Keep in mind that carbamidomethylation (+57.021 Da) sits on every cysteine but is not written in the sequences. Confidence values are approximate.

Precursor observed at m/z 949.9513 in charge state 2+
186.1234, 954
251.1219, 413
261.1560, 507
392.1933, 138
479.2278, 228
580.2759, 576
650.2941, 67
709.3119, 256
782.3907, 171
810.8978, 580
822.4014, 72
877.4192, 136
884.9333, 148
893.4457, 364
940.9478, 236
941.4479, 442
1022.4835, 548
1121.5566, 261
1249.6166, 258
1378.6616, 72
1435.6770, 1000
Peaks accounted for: 1435.6770 is y13+, 186.1234 is int(GK), 810.8978 is y15++, 580.2759 is y5+, 1022.4835 is y9+, 261.1560 is y2+, 941.4479 is prec-NH3++, 251.1219 is a2+, 893.4457 is y8+, 1121.5566 is y10+, 1249.6166 is y11+, 709.3119 is y6+, 940.9478 is prec-H2O++, 479.2278 is y4+, 782.3907 is y14++, 392.1933 is y3+, 877.4192 is b8+, 822.4014 is y7+, 1378.6616 is y12+, 650.2941 is b6+
Best hit: MFGKGEQVEALETSMNK (confidence 99%)
Modifications: none
Molecular formula: C80H131N21O28S2
Calculated mass: 1897.8914 Da
Error: -1.8 ppm
Backbone bonds with an ion: 14 of 16
Protein: DUF4197 domain-containing protein (PP_1518, Q88MQ2)
Organism: Pseudomonas putida
Neutral mass: 1897.888 Da
Order not fixed by the main ion series: M1-F2, N16-K17

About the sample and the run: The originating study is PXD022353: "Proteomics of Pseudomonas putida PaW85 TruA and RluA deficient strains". This one is from Pseudomonas putida KT2440. The digest was prepared with trypsin. The peptides were measured on LTQ Orbitrap XL.